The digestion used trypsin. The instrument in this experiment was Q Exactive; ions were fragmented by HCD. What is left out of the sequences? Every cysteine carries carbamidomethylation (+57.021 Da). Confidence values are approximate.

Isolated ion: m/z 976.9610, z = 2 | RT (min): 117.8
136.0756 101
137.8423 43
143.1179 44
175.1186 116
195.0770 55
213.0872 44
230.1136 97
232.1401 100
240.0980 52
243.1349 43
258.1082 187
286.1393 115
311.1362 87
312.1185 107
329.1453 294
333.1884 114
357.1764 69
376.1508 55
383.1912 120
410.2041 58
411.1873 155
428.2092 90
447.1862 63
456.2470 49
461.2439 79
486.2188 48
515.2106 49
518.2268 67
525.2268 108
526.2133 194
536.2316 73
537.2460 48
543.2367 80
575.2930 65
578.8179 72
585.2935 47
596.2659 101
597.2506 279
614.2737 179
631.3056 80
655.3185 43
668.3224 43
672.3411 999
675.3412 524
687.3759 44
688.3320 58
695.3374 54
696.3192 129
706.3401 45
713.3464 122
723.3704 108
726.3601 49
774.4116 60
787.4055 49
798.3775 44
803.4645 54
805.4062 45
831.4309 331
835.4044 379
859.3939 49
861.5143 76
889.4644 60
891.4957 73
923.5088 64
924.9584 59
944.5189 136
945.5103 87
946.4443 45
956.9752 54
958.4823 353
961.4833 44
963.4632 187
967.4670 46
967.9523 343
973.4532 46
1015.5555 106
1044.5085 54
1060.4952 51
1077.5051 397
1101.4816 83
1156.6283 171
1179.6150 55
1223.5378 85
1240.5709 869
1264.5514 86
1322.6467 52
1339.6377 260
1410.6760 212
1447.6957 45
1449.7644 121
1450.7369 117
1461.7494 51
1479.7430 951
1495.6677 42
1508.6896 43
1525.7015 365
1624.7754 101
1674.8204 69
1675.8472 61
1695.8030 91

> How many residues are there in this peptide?
18 residues.

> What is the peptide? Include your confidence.
QEAVDAVYNQYPNGATGR
Match confidence: confident, 99%

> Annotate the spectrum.
175.1186 y1; 232.1401 y2; 333.1884 y3; 461.2439 y5; 575.2930 y6; 672.3411 y7; 835.4044 y8; 963.4632 y9; 1077.5051 y10; 1240.5709 y11; 1339.6377 y12; 1410.6760 y13; 1525.7015 y14; 1624.7754 y15; 1695.8030 y16; 258.1082 b2; 329.1453 b3; 428.2092 b4; 543.2367 b5; 614.2737 b6; 713.3464 b7; 655.3185 y7-NH3; 946.4443 y9-NH3; 1223.5378 y11-NH3; 240.0980 b2-H2O; 311.1362 b3-H2O; 312.1185 b3-NH3; 410.2041 b4-H2O; 411.1873 b4-NH3; 525.2268 b5-H2O; 526.2133 b5-NH3; 596.2659 b6-H2O; 597.2506 b6-NH3; 695.3374 b7-H2O; 696.3192 b7-NH3; 1101.4816 b10-NH3; 1264.5514 b11-NH3; 230.1136 a2; 967.9523 precursor-H2O²⁺; 286.1393 internal AVD; 357.1764 internal AVDA; 136.0756 Y immonium

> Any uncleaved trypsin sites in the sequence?
Zero missed sites.